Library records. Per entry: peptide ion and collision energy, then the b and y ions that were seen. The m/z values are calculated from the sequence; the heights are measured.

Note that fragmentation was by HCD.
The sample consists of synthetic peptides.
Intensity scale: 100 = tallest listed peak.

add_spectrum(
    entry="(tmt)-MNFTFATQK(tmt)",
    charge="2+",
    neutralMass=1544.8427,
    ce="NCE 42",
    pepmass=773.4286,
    peakList=[(361.21,100,"b1"),(376.28,91,"y1"),(475.25,98,"b2"),(504.33,40,"y2"),(605.38,38,"y3"),(622.32,42,"b3"),(676.42,28,"y4"),(723.37,47,"b4"),(823.49,16,"y5"),(870.44,25,"b5"),(924.54,9,"y6"),(941.48,19,"b6"),(1042.52,6,"b7"),(1071.60,3,"y7"),(1170.58,2,"b8"),(1185.65,3,"y8")]
)

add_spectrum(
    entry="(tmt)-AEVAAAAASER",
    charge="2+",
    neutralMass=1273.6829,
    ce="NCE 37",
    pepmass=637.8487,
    peakList=[(175.12,100,"y1"),(301.21,40,"b1"),(304.16,7,"y2"),(391.19,7,"y3"),(430.25,71,"b2"),(462.23,8,"y4"),(529.32,35,"b3"),(533.27,8,"y5"),(600.36,41,"b4"),(604.30,12,"y6"),(671.39,55,"b5"),(675.34,18,"y7"),(742.43,49,"b6"),(746.38,31,"y8"),(813.47,34,"b7"),(845.45,30,"y9"),(884.50,17,"b8"),(971.54,7,"b9"),(974.49,24,"y10"),(1100.58,12,"b10")]
)

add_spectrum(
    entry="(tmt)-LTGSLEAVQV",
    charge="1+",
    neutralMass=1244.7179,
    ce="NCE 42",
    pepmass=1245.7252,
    peakList=[(343.25,69,"b1"),(444.30,33,"b2"),(501.32,39,"b3"),(588.36,100,"b4"),(701.44,36,"b5"),(830.48,79,"b6"),(901.52,17,"b7")]
)

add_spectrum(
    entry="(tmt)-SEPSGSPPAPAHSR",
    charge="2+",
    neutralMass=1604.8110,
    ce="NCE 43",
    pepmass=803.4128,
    peakList=[(175.12,25,"y1"),(262.15,9,"y2"),(317.20,65,"b1"),(399.21,9,"y3"),(416.72,8,"y8^2+"),(446.24,100,"b2"),(543.30,15,"b3"),(567.30,33,"y5"),(630.33,10,"b4"),(687.35,23,"b5"),(735.39,14,"y7"),(774.38,46,"b6"),(832.44,64,"y8"),(976.50,16,"y10"),(1039.53,18,"b9"),(1160.58,61,"y12")]
)

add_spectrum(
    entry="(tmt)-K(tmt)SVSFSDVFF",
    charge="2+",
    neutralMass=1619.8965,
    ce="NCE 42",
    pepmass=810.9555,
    peakList=[(166.09,5,"y1"),(313.15,6,"y2"),(504.32,8,"b5^2+"),(547.83,9,"b6^2+"),(587.43,6,"b1"),(605.35,100,"b7^2+"),(654.88,2,"b8^2+"),(674.46,4,"b2"),(773.53,3,"b3"),(860.56,3,"b4"),(1007.63,1,"b5"),(1209.69,10,"b7")]
)

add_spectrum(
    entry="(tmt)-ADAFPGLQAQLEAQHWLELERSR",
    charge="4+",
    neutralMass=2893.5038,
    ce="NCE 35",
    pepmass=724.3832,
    peakList=[(175.12,7,"y1"),(262.15,3,"y2"),(301.21,2,"b1"),(330.69,2,"y5^2+"),(395.21,3,"y6^2+"),(416.23,15,"b2"),(418.25,5,"y3"),(451.76,2,"y7^2+"),(487.27,41,"b3"),(544.80,3,"y8^2+"),(547.29,1,"y4"),(613.33,8,"y9^2+"),(634.34,100,"b4"),(660.38,5,"y5"),(677.35,5,"y10^2+"),(712.87,23,"y11^2+"),(731.39,3,"b5"),(754.40,3,"y19^3+"),(777.39,28,"y12^2+"),(788.41,79,"b6"),(789.42,32,"y6"),(833.94,36,"y13^2+"),(897.97,30,"y14^2+"),(901.50,26,"b7"),(902.51,16,"y7"),(903.97,2,"b15^2+"),(933.48,61,"y15^2+"),(997.51,29,"y16^2+"),(1029.56,6,"b8"),(1054.06,4,"y17^2+"),(1082.57,10,"y18^2+"),(1088.58,3,"y8"),(1100.59,3,"b9"),(1131.09,5,"y19^2+"),(1225.64,2,"y9"),(1228.65,1,"b10")]
)